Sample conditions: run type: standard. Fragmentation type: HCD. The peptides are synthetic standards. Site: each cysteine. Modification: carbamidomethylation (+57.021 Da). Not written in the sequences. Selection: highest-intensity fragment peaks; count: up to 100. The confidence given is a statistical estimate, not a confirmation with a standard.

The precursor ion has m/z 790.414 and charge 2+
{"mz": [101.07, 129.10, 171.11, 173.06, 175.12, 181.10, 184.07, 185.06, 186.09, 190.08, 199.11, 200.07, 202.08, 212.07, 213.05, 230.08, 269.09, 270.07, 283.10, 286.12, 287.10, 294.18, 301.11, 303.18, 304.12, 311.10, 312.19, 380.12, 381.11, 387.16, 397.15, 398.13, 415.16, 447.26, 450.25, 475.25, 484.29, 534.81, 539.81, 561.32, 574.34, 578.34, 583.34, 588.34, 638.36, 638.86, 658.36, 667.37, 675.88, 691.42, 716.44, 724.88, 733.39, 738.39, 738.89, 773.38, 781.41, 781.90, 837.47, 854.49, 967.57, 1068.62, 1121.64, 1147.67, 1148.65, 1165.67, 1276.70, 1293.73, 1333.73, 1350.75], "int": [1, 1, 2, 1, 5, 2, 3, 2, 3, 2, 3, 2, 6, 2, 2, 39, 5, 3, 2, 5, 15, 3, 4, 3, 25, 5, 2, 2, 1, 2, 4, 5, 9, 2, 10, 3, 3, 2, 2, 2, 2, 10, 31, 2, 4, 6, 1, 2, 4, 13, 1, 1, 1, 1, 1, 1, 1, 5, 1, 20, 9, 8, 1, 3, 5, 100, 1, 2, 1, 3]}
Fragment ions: Imm-Q at 101.07; internal PT-CO at 171.11; internal DG at 173.06; y1 at 175.12; internal PT-H2O at 181.10; internal GQ at 186.09; internal PT at 199.11; a2 at 202.08; b2-H2O at 212.07; b2-NH3 at 213.05; b2 at 230.08; b3-H2O at 269.09; b3-NH3 at 270.07; b3 at 287.10; internal PTL-H2O at 294.18; internal DGQ at 301.11; y2 at 303.18; internal PTL at 312.19; a4 at 387.16; b4-H2O at 397.15; b4-NH3 at 398.13; b4 at 415.16; y3 at 450.25; internal PTLY at 475.25; y7 2+ at 484.29; y8 2+ at 534.81; y4-NH3 at 561.32; y9-H2O 2+ at 574.34; y4 at 578.34; y9 2+ at 583.34; internal PTLYL at 588.34; y10-H2O 2+ at 638.36; y10-NH3 2+ at 638.86; y11-NH3 2+ at 667.37; y11 2+ at 675.88; y5 at 691.42; internal PTLYLK at 716.44; y12-NH3 2+ at 724.88; y12 2+ at 733.39; precursor-H2O 2+ at 781.41; precursor-NH3 2+ at 781.90; y6-NH3 at 837.47; y6 at 854.49; y7 at 967.57; y8 at 1068.62; y9-H2O at 1147.67; y9-NH3 at 1148.65; y9 at 1165.67; y10-NH3 at 1276.70; y10 at 1293.73; y11-NH3 at 1333.73; y11 at 1350.75
Best match: NDGQPTLYLKFQR [0.99]
Modifications: none
Chemical formula: C71H110N20O21
Monoisotopic mass: 1578.8154 Da
Share of listed intensity explained: 86%
Bonds covered: 12 of 12
Observed mass: 1578.813 Da